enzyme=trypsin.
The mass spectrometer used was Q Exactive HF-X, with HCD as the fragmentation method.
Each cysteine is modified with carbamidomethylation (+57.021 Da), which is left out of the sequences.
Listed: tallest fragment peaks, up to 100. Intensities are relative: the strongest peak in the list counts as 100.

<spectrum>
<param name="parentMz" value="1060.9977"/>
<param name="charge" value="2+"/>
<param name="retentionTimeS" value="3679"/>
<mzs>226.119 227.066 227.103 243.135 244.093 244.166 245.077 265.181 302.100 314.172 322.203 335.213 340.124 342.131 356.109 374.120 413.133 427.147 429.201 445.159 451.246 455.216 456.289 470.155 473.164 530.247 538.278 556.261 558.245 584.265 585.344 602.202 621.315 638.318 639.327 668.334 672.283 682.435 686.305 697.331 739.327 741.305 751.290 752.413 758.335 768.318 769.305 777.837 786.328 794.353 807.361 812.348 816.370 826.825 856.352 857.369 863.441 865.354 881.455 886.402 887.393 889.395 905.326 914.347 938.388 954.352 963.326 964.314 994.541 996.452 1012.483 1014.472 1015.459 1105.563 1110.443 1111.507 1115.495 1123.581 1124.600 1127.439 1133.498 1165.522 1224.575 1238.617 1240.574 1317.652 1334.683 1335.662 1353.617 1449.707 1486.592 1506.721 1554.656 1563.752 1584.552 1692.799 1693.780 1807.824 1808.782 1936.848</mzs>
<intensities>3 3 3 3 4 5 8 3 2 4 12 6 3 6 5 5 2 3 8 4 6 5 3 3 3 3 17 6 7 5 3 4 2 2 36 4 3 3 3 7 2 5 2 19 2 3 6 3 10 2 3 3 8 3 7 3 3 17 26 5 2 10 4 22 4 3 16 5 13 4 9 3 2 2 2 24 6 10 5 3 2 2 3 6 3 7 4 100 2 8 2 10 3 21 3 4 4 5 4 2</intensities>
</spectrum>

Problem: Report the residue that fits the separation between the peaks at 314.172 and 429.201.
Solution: The observed gap, 115.029, agrees with the residue mass of aspartate (D), 115.027.

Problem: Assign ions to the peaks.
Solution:
1335.662	y12+
639.327	y6+
881.455	y8+
1563.752	y15+
752.413	y7+
538.278	y5+
994.541	y9+
322.203	y3+
1123.581	y10+
1506.721	y14+
786.328	b8+
1449.707	y13+
245.077	internal-ED
429.201	b4+
1317.652	y12-H2O+
558.245	b5+
342.131	internal-PDE
769.305	b8-NH3+
451.246	y4+
1238.617	y11+
1807.824	y17+
374.120	internal-EDE
455.216	internal-PDEI
356.109	internal-EDE-H2O
244.093	internal-EGG
668.334	y12++
314.172	b3+
1692.799	y16+
672.283	b7+
1127.439	b11+
227.066	internal-ED-H2O
768.318	b8-H2O+
265.181	y2+
243.135	internal-IE
530.247	a5+
863.441	y8-H2O+
1936.848	y18+
621.315	y6-H2O+
302.100	internal-DEG
758.335	a8+
1105.563	y10-H2O+

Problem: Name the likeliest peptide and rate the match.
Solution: AIEDEGGNPDEIEITSEGNK(+4.03), 0.99

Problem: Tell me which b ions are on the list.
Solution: b3, b4, b5, b7, b8 and b11.

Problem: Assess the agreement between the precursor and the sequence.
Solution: Expected m/z 1060.9920; deviation +5.3 ppm.

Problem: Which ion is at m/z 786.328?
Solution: The peak at m/z 786.328 is b8+: the first 8 residues (AIEDEGGN), charge 1+.

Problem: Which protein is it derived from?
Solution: Scaffold attachment factor B1 (SAFB, Q15424), residues 64 to 83.